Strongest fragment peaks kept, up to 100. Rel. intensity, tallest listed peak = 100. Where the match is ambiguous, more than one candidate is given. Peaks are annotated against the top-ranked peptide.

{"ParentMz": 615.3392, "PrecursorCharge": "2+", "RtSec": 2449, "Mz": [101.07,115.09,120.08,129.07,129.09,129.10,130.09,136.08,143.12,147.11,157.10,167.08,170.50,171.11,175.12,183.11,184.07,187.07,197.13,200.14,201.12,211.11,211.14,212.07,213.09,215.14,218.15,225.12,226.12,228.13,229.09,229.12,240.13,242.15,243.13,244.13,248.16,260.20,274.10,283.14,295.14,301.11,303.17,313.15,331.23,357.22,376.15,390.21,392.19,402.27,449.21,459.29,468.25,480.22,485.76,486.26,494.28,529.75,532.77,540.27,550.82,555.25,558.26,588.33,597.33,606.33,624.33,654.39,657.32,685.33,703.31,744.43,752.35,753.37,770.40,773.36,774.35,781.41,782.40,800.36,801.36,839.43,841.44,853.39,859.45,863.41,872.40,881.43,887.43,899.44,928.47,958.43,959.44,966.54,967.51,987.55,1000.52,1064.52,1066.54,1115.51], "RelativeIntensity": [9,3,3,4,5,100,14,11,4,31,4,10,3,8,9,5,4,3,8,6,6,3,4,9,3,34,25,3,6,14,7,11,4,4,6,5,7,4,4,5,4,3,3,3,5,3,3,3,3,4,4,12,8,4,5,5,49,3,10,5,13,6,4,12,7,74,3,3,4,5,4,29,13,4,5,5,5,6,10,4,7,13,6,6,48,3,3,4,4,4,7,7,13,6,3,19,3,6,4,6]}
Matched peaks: y1 147.11, y2 218.15, y3 331.23, y4 402.27, y5 459.29, y6 588.33, y8 744.43, y9 859.45, y10 987.55, y10(2+) 494.28, y11(2+) 550.82, b2 243.13, b9 899.44, y1-18 129.10, y1-17 130.09, y2-18 200.14, y2-17 201.12, y9-18 841.44, y10-17(2+) 485.76, b2-18 225.12, b4-18 468.25, b6-18 624.33, b9-18 881.43, b11-17 1066.54, a2 215.14, prec-18(2+) 606.33, internal GA-28 101.07, internal GA 129.07, internal GV 157.10, internal EG 187.07, internal VE-18 211.11, internal VE 229.12, internal GAL 242.15, internal KD 244.13, y10-17(2+) isotope 486.26
Sequence: EIKDGVEGALAK (near certain)
Chemical formula: C53H92N14O19 | Explained intensity: 61% | Bond coverage: 10 of 11 | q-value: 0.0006 | Order not shown by the fragments: G5-V6

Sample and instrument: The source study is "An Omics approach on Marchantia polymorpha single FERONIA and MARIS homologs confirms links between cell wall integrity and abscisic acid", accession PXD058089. The sample comes from Marchantia polymorpha. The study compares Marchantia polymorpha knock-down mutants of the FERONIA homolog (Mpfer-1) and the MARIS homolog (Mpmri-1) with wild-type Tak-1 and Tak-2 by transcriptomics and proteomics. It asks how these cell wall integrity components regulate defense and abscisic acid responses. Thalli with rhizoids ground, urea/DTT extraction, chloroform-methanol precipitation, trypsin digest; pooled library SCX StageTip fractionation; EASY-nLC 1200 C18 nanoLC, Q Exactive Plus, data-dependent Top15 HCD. The sample: run type: fraction series; material: thallus with rhizoids; pooled conditions: Tak-1, Tak-2, Mpfer-1, Mpmri-1; extract: strong cation exchange fractionation; fraction: SCX fraction 5. Proteins were cut into peptides with trypsin. Instrument and fragmentation method: Q Exactive Plus, HCD.